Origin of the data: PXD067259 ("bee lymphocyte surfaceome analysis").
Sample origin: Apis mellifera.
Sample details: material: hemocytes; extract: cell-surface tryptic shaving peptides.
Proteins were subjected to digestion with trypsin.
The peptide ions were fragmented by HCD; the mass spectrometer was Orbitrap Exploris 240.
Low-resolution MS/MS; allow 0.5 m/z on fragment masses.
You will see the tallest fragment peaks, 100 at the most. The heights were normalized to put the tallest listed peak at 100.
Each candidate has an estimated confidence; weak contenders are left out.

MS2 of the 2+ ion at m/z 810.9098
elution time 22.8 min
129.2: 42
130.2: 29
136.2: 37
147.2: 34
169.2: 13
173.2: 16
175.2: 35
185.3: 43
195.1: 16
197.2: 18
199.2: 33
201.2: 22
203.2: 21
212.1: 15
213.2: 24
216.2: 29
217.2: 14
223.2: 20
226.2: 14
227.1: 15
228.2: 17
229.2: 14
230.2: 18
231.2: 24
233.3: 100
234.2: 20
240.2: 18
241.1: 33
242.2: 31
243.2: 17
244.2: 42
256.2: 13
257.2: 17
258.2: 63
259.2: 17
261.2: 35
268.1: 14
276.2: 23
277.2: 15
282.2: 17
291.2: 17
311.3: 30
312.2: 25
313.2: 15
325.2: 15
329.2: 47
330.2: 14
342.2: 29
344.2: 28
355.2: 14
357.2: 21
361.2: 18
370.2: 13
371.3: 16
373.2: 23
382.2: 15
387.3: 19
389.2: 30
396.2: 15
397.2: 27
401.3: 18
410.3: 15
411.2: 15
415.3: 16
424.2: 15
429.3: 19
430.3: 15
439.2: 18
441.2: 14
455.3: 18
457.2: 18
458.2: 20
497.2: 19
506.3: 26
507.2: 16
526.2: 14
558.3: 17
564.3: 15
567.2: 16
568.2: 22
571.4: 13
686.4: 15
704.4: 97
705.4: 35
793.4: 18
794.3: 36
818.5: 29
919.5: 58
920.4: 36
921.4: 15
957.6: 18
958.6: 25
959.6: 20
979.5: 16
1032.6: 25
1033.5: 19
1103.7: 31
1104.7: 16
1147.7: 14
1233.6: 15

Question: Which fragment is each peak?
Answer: 147.2 y1 +K, 276.2 y2 +E, 506.3 y4 +TE, 704.4 y6 +PT, 818.5 y7 +N, 919.5 y8 +T, 1032.6 y9 +I, 1103.7 y10 +A, 261.2 b2 +FI, 389.2 b3 +Q, 129.2 y1-H2O, 258.2 y2-H2O, 686.4 y6-H2O, 371.3 b3-H2O, 571.4 b5-H2O, 233.3 a2, 361.2 a3, 705.4 y6 isotope, 920.4 y8 isotope, 1033.5 y9 isotope, 1104.7 y10 isotope

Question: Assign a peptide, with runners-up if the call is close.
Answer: FIQEAITNPTTEEK
How sure: 0.99

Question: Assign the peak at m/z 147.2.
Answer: At m/z 147.2 the ion is y1, which denotes the last residue (K), charge 1+.

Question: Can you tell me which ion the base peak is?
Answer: m/z 233.3 is a2: the first 2 residues (FI), charge 1+, minus CO.

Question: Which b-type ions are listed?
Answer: b2 and b3.